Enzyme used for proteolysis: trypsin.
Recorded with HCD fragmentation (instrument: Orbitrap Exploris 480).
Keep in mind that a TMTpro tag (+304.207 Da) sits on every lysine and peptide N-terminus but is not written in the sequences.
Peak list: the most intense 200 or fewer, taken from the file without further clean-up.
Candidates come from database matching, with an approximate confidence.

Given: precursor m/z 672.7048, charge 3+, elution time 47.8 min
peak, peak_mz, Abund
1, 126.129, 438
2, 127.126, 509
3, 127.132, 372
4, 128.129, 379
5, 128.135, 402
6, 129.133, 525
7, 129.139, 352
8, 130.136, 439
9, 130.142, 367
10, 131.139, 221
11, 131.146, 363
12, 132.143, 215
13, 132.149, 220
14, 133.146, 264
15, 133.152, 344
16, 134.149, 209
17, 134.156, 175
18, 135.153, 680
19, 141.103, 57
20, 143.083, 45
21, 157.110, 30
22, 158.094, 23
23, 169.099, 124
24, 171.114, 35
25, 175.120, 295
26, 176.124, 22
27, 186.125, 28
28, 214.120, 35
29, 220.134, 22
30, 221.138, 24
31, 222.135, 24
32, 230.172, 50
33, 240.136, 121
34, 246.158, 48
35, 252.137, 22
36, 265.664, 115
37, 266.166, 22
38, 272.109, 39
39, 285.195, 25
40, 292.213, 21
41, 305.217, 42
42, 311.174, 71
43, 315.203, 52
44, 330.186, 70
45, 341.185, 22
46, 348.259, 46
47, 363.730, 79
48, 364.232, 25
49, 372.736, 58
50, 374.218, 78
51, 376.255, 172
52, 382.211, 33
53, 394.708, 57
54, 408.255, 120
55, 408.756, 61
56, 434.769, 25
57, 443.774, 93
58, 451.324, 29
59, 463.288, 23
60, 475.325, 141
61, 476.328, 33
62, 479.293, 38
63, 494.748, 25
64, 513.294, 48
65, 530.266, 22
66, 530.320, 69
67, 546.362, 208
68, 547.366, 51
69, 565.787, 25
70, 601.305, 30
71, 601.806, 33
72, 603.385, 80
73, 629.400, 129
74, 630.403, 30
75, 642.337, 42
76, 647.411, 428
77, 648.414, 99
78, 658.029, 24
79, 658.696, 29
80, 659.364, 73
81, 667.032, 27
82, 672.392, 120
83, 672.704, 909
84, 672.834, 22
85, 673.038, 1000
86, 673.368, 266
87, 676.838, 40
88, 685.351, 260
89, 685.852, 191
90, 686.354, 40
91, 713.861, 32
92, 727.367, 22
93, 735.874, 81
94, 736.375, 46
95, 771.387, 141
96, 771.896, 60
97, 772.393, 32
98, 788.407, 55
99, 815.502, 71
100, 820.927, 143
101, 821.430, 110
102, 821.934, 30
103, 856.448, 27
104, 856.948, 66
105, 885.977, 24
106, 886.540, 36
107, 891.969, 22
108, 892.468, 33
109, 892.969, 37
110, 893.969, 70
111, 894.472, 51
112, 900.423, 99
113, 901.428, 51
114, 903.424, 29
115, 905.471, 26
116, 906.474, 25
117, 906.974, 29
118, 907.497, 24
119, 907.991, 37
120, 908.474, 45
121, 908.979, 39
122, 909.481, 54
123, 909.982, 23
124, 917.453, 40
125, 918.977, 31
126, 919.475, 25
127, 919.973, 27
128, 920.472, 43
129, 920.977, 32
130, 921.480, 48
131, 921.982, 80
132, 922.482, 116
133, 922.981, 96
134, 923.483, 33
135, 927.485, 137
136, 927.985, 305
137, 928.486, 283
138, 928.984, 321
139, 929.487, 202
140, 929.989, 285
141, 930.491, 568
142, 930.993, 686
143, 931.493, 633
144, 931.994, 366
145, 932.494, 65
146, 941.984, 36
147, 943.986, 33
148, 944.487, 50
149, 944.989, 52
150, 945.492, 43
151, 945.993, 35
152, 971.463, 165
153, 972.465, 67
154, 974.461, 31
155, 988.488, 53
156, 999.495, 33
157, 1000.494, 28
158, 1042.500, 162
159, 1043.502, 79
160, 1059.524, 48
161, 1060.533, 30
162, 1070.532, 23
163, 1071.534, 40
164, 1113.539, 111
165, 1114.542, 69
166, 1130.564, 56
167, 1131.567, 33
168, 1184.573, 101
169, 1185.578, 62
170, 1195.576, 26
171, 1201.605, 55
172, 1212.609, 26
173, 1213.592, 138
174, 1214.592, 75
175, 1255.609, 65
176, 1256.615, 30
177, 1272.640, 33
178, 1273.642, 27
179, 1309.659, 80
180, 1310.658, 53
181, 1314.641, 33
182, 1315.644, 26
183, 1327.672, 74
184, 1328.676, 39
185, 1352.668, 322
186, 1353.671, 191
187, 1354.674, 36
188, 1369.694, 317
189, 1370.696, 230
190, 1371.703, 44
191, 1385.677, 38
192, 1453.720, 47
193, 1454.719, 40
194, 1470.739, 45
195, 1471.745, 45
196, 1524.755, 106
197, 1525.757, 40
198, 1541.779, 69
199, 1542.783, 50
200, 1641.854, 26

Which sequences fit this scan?
1) AVATPAAAAAEEERQAR	99%

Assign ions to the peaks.
* 175.120 = y1
* 246.158 = y2
* 374.218 = y3
* 530.320 = y4
* 265.664 = y4++
* 659.364 = y5
* 330.186 = y5++
* 788.407 = y6
* 394.708 = y6++
* 917.453 = y7
* 988.488 = y8
* 494.748 = y8++
* 1059.524 = y9
* 530.266 = y9++
* 1130.564 = y10
* 565.787 = y10++
* 1201.605 = y11
* 601.305 = y11++
* 1272.640 = y12
* 1369.694 = y13
* 685.351 = y13++
* 1470.739 = y14
* 735.874 = y14++
* 1541.779 = y15
* 771.387 = y15++
* 820.927 = y16++
* 376.255 = b1
* 475.325 = b2
* 546.362 = b3
* 647.411 = b4
* 815.502 = b6
* 886.540 = b7
* 885.977 = b15++
* 157.110 = y1-H2O
* 158.094 = y1-NH3
* 513.294 = y4-NH3
* 642.337 = y5-NH3
* 900.423 = y7-NH3
* 971.463 = y8-NH3
* 1042.500 = y9-NH3
* 1113.539 = y10-NH3
* 1184.573 = y11-NH3
* 1255.609 = y12-NH3
* 1352.668 = y13-NH3
* 676.838 = y13-NH3++
* 1453.720 = y14-NH3
* 727.367 = y14-NH3++
* 1524.755 = y15-NH3
* 629.400 = b4-H2O
* 348.259 = a1
* 667.032 = prec-NH3+++
* 672.704 = prec+++
* 141.103 = int(PA-CO)
* 143.083 = int(AA)
* 169.099 = int(PA)
* 171.114 = int(VA)
* 214.120 = int(AAA)
* 240.136 = int(PAA)
* 311.174 = int(PAAA)
* 341.185 = int(ATPA)
* 382.211 = int(PAAAA)
* 305.217 = cleaved tag
* 126.129 = reporter
* 127.126 = reporter
* 127.132 = reporter
* 128.129 = reporter
* 128.135 = reporter
* 129.133 = reporter
* 129.139 = reporter
* 130.136 = reporter
* 130.142 = reporter
* 131.139 = reporter
* 131.146 = reporter
* 132.143 = reporter
* 132.149 = reporter
* 133.146 = reporter
* 133.152 = reporter
* 134.149 = reporter
* 134.156 = reporter
* 135.153 = reporter
* 176.124 = y1 isotope
* 266.166 = y4++ isotope
* 476.328 = b2 isotope
* 547.366 = b3 isotope
* 601.806 = y11++ isotope
* 630.403 = b4-H2O isotope
* 648.414 = b4 isotope
* 673.038 = prec+++ isotope
* 673.368 = prec+++ 2nd isotope
* 685.852 = y13++ isotope
* 686.354 = y13++ 2nd isotope
* 736.375 = y14++ isotope
* 821.430 = y16++ isotope
* 821.934 = y16++ 2nd isotope
* 901.428 = y7-NH3 isotope
* 972.465 = y8-NH3 isotope
* 1043.502 = y9-NH3 isotope
* 1060.533 = y9 isotope
* 1114.542 = y10-NH3 isotope
* 1131.567 = y10 isotope
* 1185.578 = y11-NH3 isotope
* 1256.615 = y12-NH3 isotope
* 1273.642 = y12 isotope
* 1353.671 = y13-NH3 isotope
* 1354.674 = y13-NH3 2nd isotope
* 1370.696 = y13 isotope
* 1371.703 = y13 2nd isotope
* 1454.719 = y14-NH3 isotope
* 1471.745 = y14 isotope
* 1525.757 = y15-NH3 isotope
* 1542.783 = y15 isotope

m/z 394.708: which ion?
The peak at m/z 394.708 comes from y6++, that is, the last 6 residues (EERQAR), charge 2+.

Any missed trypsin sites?
1 missed: after R14.

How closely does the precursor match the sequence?
With a calculated m/z of 672.6980, the error comes to +10.2 ppm.

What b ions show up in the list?
b1, b2, b3, b4, b6, b7 and b15.